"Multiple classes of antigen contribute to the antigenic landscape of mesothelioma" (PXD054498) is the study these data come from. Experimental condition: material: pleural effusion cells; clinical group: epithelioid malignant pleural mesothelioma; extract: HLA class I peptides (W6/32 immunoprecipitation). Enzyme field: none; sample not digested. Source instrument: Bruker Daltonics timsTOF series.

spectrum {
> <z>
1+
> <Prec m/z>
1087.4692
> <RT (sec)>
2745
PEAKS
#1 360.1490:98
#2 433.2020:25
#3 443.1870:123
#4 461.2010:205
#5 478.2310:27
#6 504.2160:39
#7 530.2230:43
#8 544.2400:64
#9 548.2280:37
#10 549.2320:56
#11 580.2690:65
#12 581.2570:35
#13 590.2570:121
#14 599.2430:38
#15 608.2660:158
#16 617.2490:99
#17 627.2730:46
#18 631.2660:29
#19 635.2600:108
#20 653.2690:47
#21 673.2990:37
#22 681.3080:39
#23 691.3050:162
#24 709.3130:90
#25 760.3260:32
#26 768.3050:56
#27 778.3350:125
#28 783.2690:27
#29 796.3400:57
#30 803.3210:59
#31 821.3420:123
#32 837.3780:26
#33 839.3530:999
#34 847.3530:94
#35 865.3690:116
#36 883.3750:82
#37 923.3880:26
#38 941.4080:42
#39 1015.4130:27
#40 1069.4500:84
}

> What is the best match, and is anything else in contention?
FTPDFTSSW (99%)

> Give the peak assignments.
- 360.1490: internal PDF
- 433.2020: a4
- 443.1870: b4-H2O
- 461.2010: b4
- 548.2280: internal PDFTS
- 580.2690: a5
- 590.2570: b5-H2O
- 608.2660: b5
- 627.2730: y5
- 635.2600: internal PDFTSS
- 691.3050: b6-H2O
- 709.3130: b6
- 778.3350: b7-H2O
- 796.3400: b7
- 821.3420: y7-H2O
- 839.3530: y7
- 865.3690: b8-H2O
- 883.3750: b8
- 1069.4500: prec-H2O

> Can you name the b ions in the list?
b4, b5, b6, b7 and b8.